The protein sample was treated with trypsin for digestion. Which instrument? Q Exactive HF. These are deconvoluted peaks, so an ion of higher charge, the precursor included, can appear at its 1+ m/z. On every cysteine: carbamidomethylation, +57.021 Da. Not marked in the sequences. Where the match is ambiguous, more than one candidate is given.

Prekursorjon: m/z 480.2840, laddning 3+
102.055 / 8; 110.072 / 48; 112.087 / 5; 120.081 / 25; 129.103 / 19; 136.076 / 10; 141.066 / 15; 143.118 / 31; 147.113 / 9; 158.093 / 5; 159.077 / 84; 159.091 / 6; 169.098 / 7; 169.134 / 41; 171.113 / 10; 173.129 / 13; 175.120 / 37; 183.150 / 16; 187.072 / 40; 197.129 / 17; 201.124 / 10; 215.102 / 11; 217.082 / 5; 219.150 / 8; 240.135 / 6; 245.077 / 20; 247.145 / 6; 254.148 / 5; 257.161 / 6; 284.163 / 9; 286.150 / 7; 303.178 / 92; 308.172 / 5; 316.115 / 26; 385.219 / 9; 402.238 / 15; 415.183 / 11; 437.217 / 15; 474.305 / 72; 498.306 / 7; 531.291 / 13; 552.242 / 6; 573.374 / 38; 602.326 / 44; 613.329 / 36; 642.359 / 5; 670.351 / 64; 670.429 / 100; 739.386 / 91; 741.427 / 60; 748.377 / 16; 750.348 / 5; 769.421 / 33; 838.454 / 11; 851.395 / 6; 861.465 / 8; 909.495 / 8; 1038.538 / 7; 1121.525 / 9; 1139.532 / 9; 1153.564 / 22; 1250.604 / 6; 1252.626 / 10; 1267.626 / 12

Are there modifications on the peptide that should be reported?
None to report.

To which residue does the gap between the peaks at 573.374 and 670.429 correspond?
Observed difference: 97.055. Matching residue: proline (P). Residue mass: 97.053.

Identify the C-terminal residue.
Arginine, written R.

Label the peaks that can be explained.
175.120 (y1); 474.305 (y4); 573.374 (y5); 670.429 (y6); 385.219 (b3); 498.306 (b4); 613.329 (b5); 670.351 (b6); 769.421 (b7); 158.093 (y1-NH3); 257.161 (y2-NH3); 642.359 (a6); 741.427 (a7); 284.163 (int. PVS); 415.183 (int. EIDG); 102.055 (imm(E)); 112.087 (imm(R-NH3))

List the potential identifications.
RVEIDGVPVSLVR (confidence 99%)

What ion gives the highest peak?
What appears at m/z 670.429 is y6, namely the last 6 residues (PVSLVR), charge 1+.

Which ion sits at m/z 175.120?
m/z 175.120 is due to y1, that is, the last residue (R), charge 1+.

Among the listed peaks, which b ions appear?
b3, b4, b5, b6 and b7.